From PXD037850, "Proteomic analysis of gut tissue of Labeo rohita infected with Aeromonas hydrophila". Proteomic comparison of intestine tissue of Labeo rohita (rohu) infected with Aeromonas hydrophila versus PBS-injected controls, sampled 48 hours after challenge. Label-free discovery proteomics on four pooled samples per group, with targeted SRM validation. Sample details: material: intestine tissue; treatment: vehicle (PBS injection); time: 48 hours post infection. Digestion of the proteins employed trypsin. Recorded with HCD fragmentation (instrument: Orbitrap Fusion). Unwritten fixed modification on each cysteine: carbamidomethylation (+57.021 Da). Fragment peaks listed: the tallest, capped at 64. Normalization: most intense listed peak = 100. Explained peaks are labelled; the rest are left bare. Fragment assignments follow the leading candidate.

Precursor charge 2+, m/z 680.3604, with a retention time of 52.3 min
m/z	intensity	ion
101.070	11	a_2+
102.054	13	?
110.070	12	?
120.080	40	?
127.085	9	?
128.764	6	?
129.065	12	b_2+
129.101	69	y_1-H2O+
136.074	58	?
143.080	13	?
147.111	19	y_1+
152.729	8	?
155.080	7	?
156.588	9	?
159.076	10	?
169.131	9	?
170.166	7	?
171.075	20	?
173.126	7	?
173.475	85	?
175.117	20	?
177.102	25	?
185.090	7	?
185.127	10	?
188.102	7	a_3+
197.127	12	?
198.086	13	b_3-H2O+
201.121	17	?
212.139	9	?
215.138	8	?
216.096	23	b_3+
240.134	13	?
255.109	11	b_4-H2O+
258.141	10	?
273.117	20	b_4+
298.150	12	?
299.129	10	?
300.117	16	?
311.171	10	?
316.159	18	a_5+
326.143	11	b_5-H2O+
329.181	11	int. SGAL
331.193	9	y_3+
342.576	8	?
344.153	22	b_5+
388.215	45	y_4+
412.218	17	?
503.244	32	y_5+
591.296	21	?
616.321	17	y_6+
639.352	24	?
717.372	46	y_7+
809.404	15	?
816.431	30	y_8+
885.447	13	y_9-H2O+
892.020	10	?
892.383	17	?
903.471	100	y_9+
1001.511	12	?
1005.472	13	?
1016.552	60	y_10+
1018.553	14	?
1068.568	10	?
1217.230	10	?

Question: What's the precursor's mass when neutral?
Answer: With 1.00728 as the proton mass, (m/z − 1.00728) × 2 = 1358.706 Da.

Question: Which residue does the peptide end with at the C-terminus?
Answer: Lysine, i.e. K.

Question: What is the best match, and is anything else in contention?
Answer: AGSGALSVTIDGPSK (prob. 99%)

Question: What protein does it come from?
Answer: Filamin-C-like isoform X1 (ROHU_008769, A0A498MEP5), residues 3035 to 3049 (other genes whose proteins hold it: 3).

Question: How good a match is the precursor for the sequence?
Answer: The calculated value is m/z 680.3594, and the resulting error is +1.5 ppm.

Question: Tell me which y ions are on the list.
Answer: y1, y3, y4, y5, y6, y7, y8, y9 and y10.